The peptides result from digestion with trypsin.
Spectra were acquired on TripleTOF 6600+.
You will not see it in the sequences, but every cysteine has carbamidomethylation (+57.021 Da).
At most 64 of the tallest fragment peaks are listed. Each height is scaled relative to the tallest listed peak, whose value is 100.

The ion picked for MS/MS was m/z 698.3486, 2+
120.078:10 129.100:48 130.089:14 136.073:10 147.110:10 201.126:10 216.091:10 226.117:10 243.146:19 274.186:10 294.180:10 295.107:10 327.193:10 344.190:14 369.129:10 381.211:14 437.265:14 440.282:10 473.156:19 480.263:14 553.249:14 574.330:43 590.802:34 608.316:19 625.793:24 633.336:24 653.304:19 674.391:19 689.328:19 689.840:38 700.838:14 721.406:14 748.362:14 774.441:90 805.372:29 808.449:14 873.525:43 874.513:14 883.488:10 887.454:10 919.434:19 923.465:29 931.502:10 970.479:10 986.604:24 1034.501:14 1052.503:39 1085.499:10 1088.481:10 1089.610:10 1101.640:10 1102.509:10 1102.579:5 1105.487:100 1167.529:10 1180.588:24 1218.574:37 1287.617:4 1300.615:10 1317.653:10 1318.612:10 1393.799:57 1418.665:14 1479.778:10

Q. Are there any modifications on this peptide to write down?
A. None.

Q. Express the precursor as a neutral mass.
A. Evaluating 2 × (m/z − 1.00728) gives 1394.683 Da.

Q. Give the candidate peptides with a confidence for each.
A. TNKEDSIQWFK (firm)

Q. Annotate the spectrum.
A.
ion	m/z
y1-H2O+	129.100
y1+	147.110
y2+	294.180
b3+	344.190
y3+	480.263
y9++	590.802
y4+	608.316
prec-NH3++	689.840
y5+	721.406
y6+	808.449
y7+	923.465
y8-H2O+	1034.501
y8+	1052.503
b9-NH3+	1085.499
b9+	1102.509
y9+	1180.588

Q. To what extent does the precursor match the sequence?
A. Calculated m/z 698.3488 implies an error of -0.3 ppm.

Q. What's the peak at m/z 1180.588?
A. m/z 1180.588, ion y9+, the last 9 residues (KEDSIQWFK), charge 1+.

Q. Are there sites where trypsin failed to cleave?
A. It contains 1, located after K3.